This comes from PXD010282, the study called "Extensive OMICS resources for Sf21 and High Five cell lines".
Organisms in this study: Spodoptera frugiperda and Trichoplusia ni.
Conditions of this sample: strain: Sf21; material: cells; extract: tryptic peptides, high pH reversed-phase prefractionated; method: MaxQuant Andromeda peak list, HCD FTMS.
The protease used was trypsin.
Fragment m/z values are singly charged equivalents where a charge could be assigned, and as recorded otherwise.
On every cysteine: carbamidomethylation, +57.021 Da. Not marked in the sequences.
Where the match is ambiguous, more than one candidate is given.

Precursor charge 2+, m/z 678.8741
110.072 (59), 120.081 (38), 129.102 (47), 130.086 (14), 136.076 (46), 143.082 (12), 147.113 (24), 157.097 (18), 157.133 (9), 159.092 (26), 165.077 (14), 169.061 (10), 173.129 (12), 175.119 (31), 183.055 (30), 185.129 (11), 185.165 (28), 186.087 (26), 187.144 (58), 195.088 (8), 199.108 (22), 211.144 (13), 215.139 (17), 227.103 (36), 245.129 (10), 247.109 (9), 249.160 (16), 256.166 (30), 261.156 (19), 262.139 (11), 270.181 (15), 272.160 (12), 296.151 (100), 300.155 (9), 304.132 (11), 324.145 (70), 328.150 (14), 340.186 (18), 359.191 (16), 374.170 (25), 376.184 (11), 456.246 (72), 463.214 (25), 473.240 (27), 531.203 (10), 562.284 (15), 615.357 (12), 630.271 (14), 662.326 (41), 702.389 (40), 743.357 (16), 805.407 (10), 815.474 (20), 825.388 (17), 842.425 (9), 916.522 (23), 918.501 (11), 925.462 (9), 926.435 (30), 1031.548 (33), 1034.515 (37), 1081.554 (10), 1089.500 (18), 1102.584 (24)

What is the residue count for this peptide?
A total of 12 residues.

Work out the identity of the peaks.
147.113 is y1 +K | 262.139 is y2 +D | 359.191 is y3 +P | 456.246 is y4 +P | 805.407 is y7 +YSV | 918.501 is y8 +L | 129.102 is y1-H2O | 130.086 is y1-NH3 | 185.165 is a2 | 136.076 is Y immonium

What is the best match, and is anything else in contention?
  LVPELYSVPPDK	99%